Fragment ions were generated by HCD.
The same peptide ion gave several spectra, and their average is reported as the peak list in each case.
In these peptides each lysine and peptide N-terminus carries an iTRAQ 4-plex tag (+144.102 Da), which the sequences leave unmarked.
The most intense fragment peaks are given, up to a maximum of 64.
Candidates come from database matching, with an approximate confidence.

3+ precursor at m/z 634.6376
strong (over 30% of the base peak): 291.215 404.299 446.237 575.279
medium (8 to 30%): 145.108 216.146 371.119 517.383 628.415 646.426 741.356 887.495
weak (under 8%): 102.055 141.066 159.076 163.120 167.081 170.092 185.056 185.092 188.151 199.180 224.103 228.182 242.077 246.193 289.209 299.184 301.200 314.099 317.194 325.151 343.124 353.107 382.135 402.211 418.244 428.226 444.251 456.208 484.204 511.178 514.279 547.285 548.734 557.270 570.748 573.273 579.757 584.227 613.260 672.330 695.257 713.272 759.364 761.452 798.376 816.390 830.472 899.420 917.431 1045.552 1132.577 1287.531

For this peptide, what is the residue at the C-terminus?
Lysine, i.e. K.

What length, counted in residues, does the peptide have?
It contains 15 residues.

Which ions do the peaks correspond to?
- y1 +K, 291.215
- y2 +I, 404.299
- y3 +L, 517.383
- y4 +E, 646.426
- y5 +D, 761.452
- b1 +A, 216.146
- b2 +T, 317.194
- b3 +E, 446.237
- b4 +E, 575.279
- b5 +P, 672.330
- b6 +S, 759.364
- b7 +G, 816.390
- b8 +T, 917.431
- y4-H2O, 628.415
- y6-H3PO4, 830.472
- y7-H3PO4, 887.495
- y7-H3PO4^2, 444.251
- b2-H2O, 299.184
- b3-H2O, 428.226
- b4-H2O, 557.270
- b6-H2O, 741.356
- b7-H2O, 798.376
- b8-H2O, 899.420
- a1, 188.151
- a3, 418.244
- a4, 547.285
- internal GT-H2O, 141.066
- internal GT, 159.076
- internal PS-H2O, 167.081
- internal PS, 185.092
- imm. E, 102.055
- intact tag, 145.108

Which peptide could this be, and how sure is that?
ATEEPSGTGS[+79.9663]DELIK
Posterior probability: 0.99
Other contenders: none